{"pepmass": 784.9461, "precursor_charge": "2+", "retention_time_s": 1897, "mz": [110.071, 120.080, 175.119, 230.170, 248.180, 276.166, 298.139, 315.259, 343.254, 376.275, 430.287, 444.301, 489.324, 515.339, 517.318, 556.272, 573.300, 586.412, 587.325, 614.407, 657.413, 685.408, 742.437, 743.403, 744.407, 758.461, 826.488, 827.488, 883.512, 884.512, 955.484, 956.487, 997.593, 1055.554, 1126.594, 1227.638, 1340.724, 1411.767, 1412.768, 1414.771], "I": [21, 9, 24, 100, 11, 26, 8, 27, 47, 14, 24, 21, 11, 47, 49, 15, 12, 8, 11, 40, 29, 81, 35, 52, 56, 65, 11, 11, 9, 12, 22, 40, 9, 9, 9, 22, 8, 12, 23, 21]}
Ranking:
* (+229.16)-LTAVPDGIPAETR: 99%
Chemical formula: C66[13C]4H118N17[15N]O22 | Monoisotopic mass: 1567.8773 Da | Matched intensity: 45% | Backbone bonds with an ion: 9 of 12 | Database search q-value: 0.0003 | Protein: Leucine-rich repeat and immunoglobulin-like domain-containing nogo receptor-interacting protein 3 (LINGO3, P0C6S8) | Protein positions: 45-57 | Taxon: Homo sapiens | Order not fixed by the main ion series: P5-D6, P9-E11
Identified fragments: 175.119 is y1; 230.170 is whole tag; 276.166 is y2; 298.139 is int PAE; 315.259 is a1; 343.254 is b1; 444.301 is b2; 515.339 is b3; 556.272 is y5-NH3; 573.300 is y5; 586.412 is a4; 614.407 is b4; 743.403 is y7; 826.488 is b6; 827.488 is b6+i; 883.512 is b7; 955.484 is y9

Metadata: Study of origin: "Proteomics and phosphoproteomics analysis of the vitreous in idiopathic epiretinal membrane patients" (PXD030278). The analysed material came from Homo sapiens. The sample: material: vitreous humor. Proteolysis: trypsin. Run on Orbitrap Exploris 480, fragmented with HCD.